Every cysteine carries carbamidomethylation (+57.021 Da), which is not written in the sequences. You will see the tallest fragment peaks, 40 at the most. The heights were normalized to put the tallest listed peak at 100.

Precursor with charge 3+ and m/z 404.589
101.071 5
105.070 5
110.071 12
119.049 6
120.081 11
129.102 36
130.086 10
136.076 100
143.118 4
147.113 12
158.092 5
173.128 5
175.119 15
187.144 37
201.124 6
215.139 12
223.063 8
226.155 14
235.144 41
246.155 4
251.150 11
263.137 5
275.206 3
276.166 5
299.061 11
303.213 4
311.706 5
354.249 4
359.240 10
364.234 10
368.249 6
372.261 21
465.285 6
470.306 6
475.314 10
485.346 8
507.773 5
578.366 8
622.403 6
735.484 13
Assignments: 147.113 is y1 | 275.206 is y2 | 372.261 is y3 | 485.346 is y4 | 622.403 is y5 | 311.706 is y5++ | 735.484 is y6 | 368.249 is y6++ | 475.314 is y8++ | 263.137 is b2 | 129.102 is y1-H2O | 130.086 is y1-NH3 | 354.249 is y3-H2O | 235.144 is a2 | 173.128 is int(VT-CO) | 187.144 is int(TI-CO) | 201.124 is int(VT) | 215.139 is int(TI) | 226.155 is int(PK) | 251.150 is int(LH) | 364.234 is int(ILH) | 465.285 is int(TILH) | 110.071 is Imm-H | 136.076 is Imm-Y
Best candidate: YVTILHLPKK, very strong, 99%
Chemical formula: C59H98N14O13
Intensity explained: 78%
Bond coverage: 7 of 9
Source protein: Granzyme A (GZMA, P12544)
Order taken from the database: Y1-V2, T3-I4

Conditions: The material is from Homo sapiens. The sample: material: peripheral blood mononuclear cells; treatment: inflammatory stimulation plus dexamethasone; extract: nuclear proteins; method: Q Exactive LC-MS/MS. Protein cleavage by trypsin. The peptide ions were fragmented by HCD.